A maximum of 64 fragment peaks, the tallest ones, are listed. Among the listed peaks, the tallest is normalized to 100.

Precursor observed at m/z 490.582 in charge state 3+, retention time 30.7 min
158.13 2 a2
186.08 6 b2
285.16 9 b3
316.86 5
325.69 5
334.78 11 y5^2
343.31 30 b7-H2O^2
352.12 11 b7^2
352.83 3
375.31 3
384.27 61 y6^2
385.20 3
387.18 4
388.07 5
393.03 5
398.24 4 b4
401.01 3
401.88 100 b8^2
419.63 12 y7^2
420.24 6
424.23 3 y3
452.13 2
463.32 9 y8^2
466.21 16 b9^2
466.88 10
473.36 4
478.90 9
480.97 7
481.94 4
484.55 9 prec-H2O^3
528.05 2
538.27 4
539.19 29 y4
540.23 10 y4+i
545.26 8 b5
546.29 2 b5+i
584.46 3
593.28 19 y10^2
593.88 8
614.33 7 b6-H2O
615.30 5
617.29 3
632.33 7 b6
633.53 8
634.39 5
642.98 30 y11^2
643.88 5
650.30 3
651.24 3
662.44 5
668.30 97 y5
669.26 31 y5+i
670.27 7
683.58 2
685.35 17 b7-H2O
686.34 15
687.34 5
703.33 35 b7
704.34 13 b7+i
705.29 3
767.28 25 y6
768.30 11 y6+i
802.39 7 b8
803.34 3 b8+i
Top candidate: NAVLFSAVEDNYK (confident)
Mods: none; Matched intensity: 80%; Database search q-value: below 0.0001; Neutral mass: 1468.724 Da; Stretches of unproven order: N1-A2, N11-K13

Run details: The sample analysed here came from Eubacterium limosum. Sample conditions: strain: ATCC 8486; genome: CP019962.1; material: cells; treatment: gamma-butyrobetaine as growth substrate; dose: 50 mM; medium: defined anaerobic low salt medium. Protease used: trypsin. The mass spectrometer used for acquisition was Orbitrap Fusion. Expect fragment mass errors of up to 0.5 m/z.